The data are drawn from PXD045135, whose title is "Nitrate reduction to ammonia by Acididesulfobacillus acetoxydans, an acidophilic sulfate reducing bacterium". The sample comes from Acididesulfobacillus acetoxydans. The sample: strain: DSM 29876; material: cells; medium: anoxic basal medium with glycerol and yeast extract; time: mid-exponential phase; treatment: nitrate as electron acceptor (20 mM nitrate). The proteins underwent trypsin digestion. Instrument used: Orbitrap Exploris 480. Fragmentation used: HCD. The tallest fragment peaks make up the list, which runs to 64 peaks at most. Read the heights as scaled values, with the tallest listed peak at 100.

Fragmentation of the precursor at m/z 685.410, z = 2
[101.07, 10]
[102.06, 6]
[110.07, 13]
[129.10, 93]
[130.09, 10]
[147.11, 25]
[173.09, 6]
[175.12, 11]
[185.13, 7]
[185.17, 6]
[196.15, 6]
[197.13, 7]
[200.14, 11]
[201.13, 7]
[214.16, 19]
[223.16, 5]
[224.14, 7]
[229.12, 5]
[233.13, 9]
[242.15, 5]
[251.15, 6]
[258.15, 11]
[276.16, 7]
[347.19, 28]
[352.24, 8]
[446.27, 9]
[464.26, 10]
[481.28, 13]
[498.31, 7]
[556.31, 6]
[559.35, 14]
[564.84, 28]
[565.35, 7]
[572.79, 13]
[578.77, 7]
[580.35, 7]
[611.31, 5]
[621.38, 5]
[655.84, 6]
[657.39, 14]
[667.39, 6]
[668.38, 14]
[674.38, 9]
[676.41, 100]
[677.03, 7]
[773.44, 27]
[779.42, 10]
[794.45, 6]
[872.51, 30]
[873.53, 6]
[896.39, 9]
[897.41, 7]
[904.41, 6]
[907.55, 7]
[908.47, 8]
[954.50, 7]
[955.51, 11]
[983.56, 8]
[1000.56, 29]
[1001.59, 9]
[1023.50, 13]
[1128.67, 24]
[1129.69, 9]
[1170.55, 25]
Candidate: QLKQVVDLVAEK [99%]
Mods: none; Molecular formula: C61H108N16O19; Monoisotopic mass: 1368.7977 Da; Intensity explained: 66%; Cleavages seen: 11 of 11; Species: Acididesulfobacillus acetoxydans; Residues whose order the peaks leave open: none
Annotated peaks:
[101.07, 10] <a1>
[102.06, 6] <Imm-E>
[110.07, 13] <n/a>
[129.10, 93] <y1-H2O>
[130.09, 10] <y1-NH3>
[147.11, 25] <y1>
[173.09, 6] <n/a>
[175.12, 11] <n/a>
[185.13, 7] <n/a>
[185.17, 6] <n/a>
[196.15, 6] <n/a>
[197.13, 7] <n/a>
[200.14, 11] <n/a>
[201.13, 7] <internal-DL-CO>
[214.16, 19] <a2>
[223.16, 5] <n/a>
[224.14, 7] <b2-H2O>
[229.12, 5] <internal-DL>
[233.13, 9] <n/a>
[242.15, 5] <b2>
[251.15, 6] <n/a>
[258.15, 11] <y2-H2O>
[276.16, 7] <y2>
[347.19, 28] <y3>
[352.24, 8] <b3-H2O>
[446.27, 9] <y4>
[464.26, 10] <n/a>
[481.28, 13] <b4-NH3>
[498.31, 7] <b4>
[556.31, 6] <y10-NH3²⁺>
[559.35, 14] <y5>
[564.84, 28] <y10²⁺>
[565.35, 7] <n/a>
[572.79, 13] <n/a>
[578.77, 7] <n/a>
[580.35, 7] <b5-NH3>
[611.31, 5] <n/a>
[621.38, 5] <y11²⁺>
[655.84, 6] <n/a>
[657.39, 14] <n/a>
[667.39, 6] <n/a>
[668.38, 14] <n/a>
[674.38, 9] <y6>
[676.41, 100] <precursor-H2O²⁺>
[677.03, 7] <n/a>
[773.44, 27] <y7>
[779.42, 10] <n/a>
[794.45, 6] <b7-NH3>
[872.51, 30] <y8>
[873.53, 6] <n/a>
[896.39, 9] <n/a>
[897.41, 7] <n/a>
[904.41, 6] <n/a>
[907.55, 7] <b8-NH3>
[908.47, 8] <n/a>
[954.50, 7] <n/a>
[955.51, 11] <n/a>
[983.56, 8] <y9-NH3>
[1000.56, 29] <y9>
[1001.59, 9] <n/a>
[1023.50, 13] <n/a>
[1128.67, 24] <y10>
[1129.69, 9] <n/a>
[1170.55, 25] <n/a>